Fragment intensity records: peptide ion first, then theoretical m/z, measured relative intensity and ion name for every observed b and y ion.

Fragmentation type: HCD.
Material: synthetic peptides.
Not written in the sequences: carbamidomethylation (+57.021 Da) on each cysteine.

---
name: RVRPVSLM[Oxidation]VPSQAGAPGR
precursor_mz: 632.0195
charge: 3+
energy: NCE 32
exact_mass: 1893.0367
peakList:
- [175.119, 231, "y1"]
- [206.643, 111, "b3^2"]
- [328.677, 27, "y7^2"]
- [329.193, 161, "y3"]
- [348.219, 49, "b6^2"]
- [400.230, 30, "y4"]
- [404.761, 87, "b7^2"]
- [412.278, 50, "b3"]
- [420.720, 353, "y9^2"]
- [457.252, 216, "y5"]
- [478.279, 265, "b8^2"]
- [527.813, 157, "b9^2"]
- [528.289, 275, "y6"]
- [600.314, 89, "y12^2"]
- [619.856, 65, "b11^2"]
- [656.347, 143, "y7"]
- [683.885, 64, "b12^2"]
- [719.403, 36, "b13^2"]
- [743.379, 252, "y8"]
- [747.914, 96, "b14^2"]
- [783.433, 185, "b15^2"]
- [840.432, 1000, "y9"]
- [869.475, 50, "y17^2"]
- [939.501, 154, "y10"]

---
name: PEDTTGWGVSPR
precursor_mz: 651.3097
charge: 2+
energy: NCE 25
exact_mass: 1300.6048
peakList:
- [175.119, 171, "y1"]
- [227.103, 929, "b2"]
- [272.172, 346, "y2"]
- [342.130, 631, "b3"]
- [359.204, 760, "y3"]
- [443.177, 369, "b4"]
- [458.272, 108, "y4"]
- [515.294, 873, "y5"]
- [544.225, 249, "b5"]
- [701.373, 479, "y6"]
- [758.394, 1000, "y7"]
- [859.442, 550, "y8"]
- [943.416, 195, "b9"]
- [960.490, 342, "y9"]
- [1075.517, 860, "y10"]
- [1204.559, 312, "y11"]

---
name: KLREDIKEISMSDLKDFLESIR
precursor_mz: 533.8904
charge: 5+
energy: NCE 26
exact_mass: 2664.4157
peakList:
- [175.119, 142, "y1"]
- [188.121, 57, "y3^2"]
- [242.186, 24, "b2"]
- [252.642, 24, "y4^2"]
- [288.203, 68, "y2"]
- [309.184, 50, "y5^2"]
- [321.682, 28, "b5^2"]
- [375.235, 724, "y3"]
- [375.892, 38, "b9^3"]
- [404.903, 76, "b10^3"]
- [441.570, 29, "y11^3"]
- [448.583, 81, "b11^3"]
- [477.594, 33, "b12^3"]
- [485.250, 27, "y12^3"]
- [504.278, 1000, "y4"]
- [504.280, 1000, "y8^2"]
- [506.793, 105, "b8^2"]
- [515.936, 150, "b13^3"]
- [560.822, 320, "y9^2"]
- [563.335, 101, "b9^2"]
- [606.851, 226, "b10^2"]
- [617.362, 124, "y5"]
- [618.335, 256, "y10^2"]
- [634.672, 111, "b16^3"]
- [642.357, 67, "b5"]
- [661.851, 704, "y11^2"]
- [672.371, 151, "b11^2"]
- [675.363, 56, "y17^3"]
- [683.694, 469, "b17^3"]
- [715.887, 28, "b12^2"]
- [721.389, 172, "b18^3"]
- [727.371, 184, "y12^2"]
- [764.430, 75, "y6"]
- [770.887, 115, "y13^2"]
- [773.401, 101, "b13^2"]
- [829.943, 95, "b14^2"]
- [879.457, 101, "y7"]
- [893.990, 24, "b15^2"]
- [951.504, 33, "b16^2"]

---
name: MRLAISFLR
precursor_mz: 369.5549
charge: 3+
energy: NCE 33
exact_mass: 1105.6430
peakList:
- [175.119, 459, "y1"]
- [288.149, 335, "b2"]
- [288.203, 395, "y2"]
- [401.233, 316, "b3"]
- [435.271, 340, "y3"]
- [472.270, 893, "b4"]
- [522.303, 1000, "y4"]
- [585.354, 109, "b5"]

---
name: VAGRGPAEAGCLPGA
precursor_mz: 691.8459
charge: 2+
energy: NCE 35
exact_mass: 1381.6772
peakList:
- [147.076, 21, "y2"]
- [171.113, 22, "b2"]
- [228.134, 4, "b3"]
- [244.129, 1000, "y3"]
- [305.177, 2, "b7^2"]
- [357.213, 43, "y4"]
- [369.698, 19, "b8^2"]
- [384.235, 42, "b4"]
- [405.217, 24, "b9^2"]
- [433.728, 11, "b10^2"]
- [441.257, 16, "b5"]
- [513.743, 7, "b11^2"]
- [538.310, 3, "b6"]
- [609.347, 32, "b7"]
- [738.389, 124, "b8"]
- [809.426, 39, "b9"]
- [866.448, 101, "b10"]
- [1026.479, 191, "b11"]
- [1139.563, 144, "b12"]
- [1212.579, 8, "y13"]

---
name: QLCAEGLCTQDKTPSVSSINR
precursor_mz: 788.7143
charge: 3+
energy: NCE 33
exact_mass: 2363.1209
peakList:
- [175.119, 93, "y1"]
- [242.150, 94, "b2"]
- [289.162, 43, "y2"]
- [338.193, 15, "y6^2"]
- [402.181, 48, "b3"]
- [402.246, 24, "y3"]
- [430.235, 58, "y8^2"]
- [489.278, 56, "y4"]
- [576.310, 159, "y5"]
- [675.378, 69, "y6"]
- [716.873, 44, "y13^2"]
- [762.410, 120, "y7"]
- [772.366, 29, "b7"]
- [796.888, 91, "y14^2"]
- [853.431, 37, "y15^2"]
- [859.463, 1000, "y8"]
- [881.941, 164, "y16^2"]
- [946.463, 80, "y17^2"]
- [960.511, 318, "y9"]
- [981.981, 71, "y18^2"]
- [1033.444, 20, "b9"]
- [1061.996, 68, "y19^2"]
- [1088.606, 157, "y10"]
- [1118.538, 22, "y20^2"]
- [1203.633, 115, "y11"]
- [1331.691, 66, "y12"]
- [1432.739, 47, "y13"]
- [1592.770, 39, "y14"]

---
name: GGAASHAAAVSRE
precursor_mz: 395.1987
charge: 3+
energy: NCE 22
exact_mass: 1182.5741
peakList:
- [115.050, 126, "b2"]
- [148.060, 4, "y1"]
- [186.087, 107, "b3"]
- [196.100, 3, "y3^2"]
- [241.111, 6, "b6^2"]
- [245.635, 35, "y4^2"]
- [257.124, 19, "b4"]
- [276.630, 9, "b7^2"]
- [281.153, 16, "y5^2"]
- [304.162, 7, "y2"]
- [312.148, 25, "b8^2"]
- [316.672, 2, "y6^2"]
- [347.667, 12, "b9^2"]
- [352.190, 3, "y7^2"]
- [391.194, 184, "y3"]
- [397.201, 2, "b10^2"]
- [420.720, 146, "y8^2"]
- [464.236, 400, "y9^2"]
- [481.215, 7, "b6"]
- [490.262, 125, "y4"]
- [499.754, 1000, "y10^2"]
- [518.768, 4, "b12^2"]
- [535.273, 669, "y11^2"]
- [552.253, 18, "b7"]
- [561.299, 141, "y5"]
- [563.784, 47, "y12^2"]
- [623.290, 31, "b8"]
- [632.336, 109, "y6"]
- [694.327, 42, "b9"]
- [703.373, 99, "y7"]
- [840.432, 4, "y8"]
- [927.464, 2, "y9"]

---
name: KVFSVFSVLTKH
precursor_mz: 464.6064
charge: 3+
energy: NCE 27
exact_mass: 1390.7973
peakList:
- [156.077, 581, "y1"]
- [228.171, 59, "b2"]
- [249.655, 207, "y4^2"]
- [284.172, 113, "y2"]
- [299.190, 188, "y5^2"]
- [342.706, 339, "y6^2"]
- [354.708, 43, "b6^2"]
- [375.239, 44, "b3"]
- [385.219, 451, "y3"]
- [398.224, 111, "b7^2"]
- [416.240, 277, "y7^2"]
- [462.271, 154, "b4"]
- [465.774, 44, "y8^2"]
- [498.303, 1000, "y4"]
- [509.290, 156, "y9^2"]
- [561.340, 807, "b5"]
- [582.824, 593, "y10^2"]
- [597.372, 342, "y5"]
- [632.358, 366, "y11^2"]
- [684.404, 609, "y6"]
- [708.408, 274, "b6"]
- [795.440, 313, "b7"]
- [831.472, 190, "y7"]
- [894.508, 151, "b8"]
- [930.541, 45, "y8"]
- [1007.592, 32, "b9"]
- [1017.573, 32, "y9"]
- [1108.640, 27, "b10"]

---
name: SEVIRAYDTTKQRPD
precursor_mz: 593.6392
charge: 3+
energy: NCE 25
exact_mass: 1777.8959
peakList:
- [134.045, 12, "y1"]
- [217.082, 248, "b2"]
- [231.098, 90, "y2"]
- [316.150, 52, "b3"]
- [322.180, 111, "y5^2"]
- [372.704, 113, "y6^2"]
- [387.199, 60, "y3"]
- [423.227, 1000, "y7^2"]
- [467.735, 33, "b8^2"]
- [480.741, 38, "y8^2"]
- [515.257, 310, "y4"]
- [518.259, 32, "b9^2"]
- [562.273, 14, "y9^2"]
- [632.830, 33, "b11^2"]
- [643.352, 166, "y5"]
- [656.373, 20, "b6"]
- [675.842, 41, "y11^2"]
- [696.859, 28, "b12^2"]
- [732.384, 126, "y12^2"]
- [744.400, 66, "y6"]
- [774.910, 61, "b13^2"]
- [781.918, 280, "y13^2"]
- [819.436, 26, "b7"]
- [845.448, 30, "y7"]
- [934.463, 346, "b8"]
- [960.474, 16, "y8"]
- [1035.510, 34, "b9"]
- [1136.558, 64, "b10"]

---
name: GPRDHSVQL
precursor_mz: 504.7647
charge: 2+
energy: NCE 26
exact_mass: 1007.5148
peakList:
- [132.102, 15, "y1"]
- [260.160, 228, "y2"]
- [311.183, 10, "b3"]
- [325.654, 87, "b6^2"]
- [359.229, 25, "y3"]
- [375.188, 177, "b7^2"]
- [426.210, 32, "b4"]
- [439.217, 1000, "b8^2"]
- [446.261, 11, "y4"]
- [563.268, 81, "b5"]
- [650.300, 90, "b6"]
- [749.369, 559, "b7"]
- [877.427, 26, "b8"]

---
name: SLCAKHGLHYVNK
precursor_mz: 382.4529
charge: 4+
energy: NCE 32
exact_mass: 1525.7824
peakList:
- [147.113, 1000, "y1"]
- [201.123, 467, "b2"]
- [261.156, 782, "y2"]
- [323.175, 89, "y8^3"]
- [330.677, 325, "y5^2"]
- [349.176, 290, "b6^2"]
- [360.224, 365, "y3"]
- [389.552, 192, "y10^3"]
- [415.730, 202, "y7^2"]
- [442.896, 393, "y11^3"]
- [523.287, 534, "y4"]
- [548.307, 114, "y9^2"]
- [583.825, 147, "y10^2"]
- [660.346, 263, "y5"]
- [663.840, 105, "y11^2"]
- [830.452, 153, "y7"]

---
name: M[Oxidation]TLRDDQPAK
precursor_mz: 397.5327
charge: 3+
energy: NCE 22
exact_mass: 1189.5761
peakList:
- [147.113, 121, "y1"]
- [158.105, 83, "y3^2"]
- [218.150, 57, "y2"]
- [249.090, 62, "b2"]
- [315.203, 529, "y3"]
- [374.668, 31, "b6^2"]
- [415.212, 146, "y7^2"]
- [438.698, 71, "b7^2"]
- [443.261, 63, "y4"]
- [471.754, 1000, "y8^2"]
- [518.276, 19, "b4"]
- [522.278, 688, "y9^2"]
- [558.288, 23, "y5"]
- [673.315, 41, "y6"]
- [748.329, 15, "b6"]
- [876.388, 52, "b7"]